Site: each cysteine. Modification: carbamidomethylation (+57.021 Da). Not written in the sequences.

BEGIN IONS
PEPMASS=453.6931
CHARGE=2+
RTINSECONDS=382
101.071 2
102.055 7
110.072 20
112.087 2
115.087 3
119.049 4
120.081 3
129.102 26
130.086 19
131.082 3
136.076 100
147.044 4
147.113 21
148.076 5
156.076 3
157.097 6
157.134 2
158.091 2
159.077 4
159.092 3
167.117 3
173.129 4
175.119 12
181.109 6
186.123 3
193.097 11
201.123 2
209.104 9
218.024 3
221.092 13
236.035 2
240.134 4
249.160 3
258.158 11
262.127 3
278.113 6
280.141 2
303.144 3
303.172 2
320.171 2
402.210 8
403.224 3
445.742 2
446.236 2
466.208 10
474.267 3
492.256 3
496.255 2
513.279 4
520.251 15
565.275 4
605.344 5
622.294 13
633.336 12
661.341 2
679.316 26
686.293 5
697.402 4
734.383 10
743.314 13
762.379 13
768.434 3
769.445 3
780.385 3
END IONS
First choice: YGGYGM[+15.9949]SR [99%]
PTMs: oxidation on M6
Elemental formula: C38H55N11O13S
Calculated monoisotopic mass: 905.3702 Da
Share of listed intensity explained: 44%
From protein: Ion transport domain-containing protein (CHLRE_09g390578v5, A0A2K3DE40)
Protein positions: 1246-1253
Protein's organism: Chlamydomonas reinhardtii
Precursor neutral mass: 905.372 Da
Residues the ladder does not order: G5-S7
Annotation: 112.087 imm(R-NH3) | 136.076 imm(Y) | 158.091 y_1-NH3+ | 175.119 y_1+ | 193.097 a_2+ | 221.092 b_2+ | 278.113 b_3+ | 402.210 y_4-CH4SO+ | 466.208 y_4+ | 565.275 y_5-CH4SO+ | 622.294 y_6-CH4SO+ | 679.316 y_7-CH4SO+ | 686.293 y_6+ | 743.314 y_7+

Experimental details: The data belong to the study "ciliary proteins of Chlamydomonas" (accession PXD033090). Source species: Chlamydomonas reinhardtii. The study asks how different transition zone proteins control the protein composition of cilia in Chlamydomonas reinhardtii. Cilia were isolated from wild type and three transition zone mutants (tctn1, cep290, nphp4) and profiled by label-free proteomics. Experimental condition: strain: 21gr (CC-1690, mt+); genotype: wild type; material: cilia. Digestion of the proteins employed trypsin. MS instrument: Q Exactive HF | fragmentation: HCD.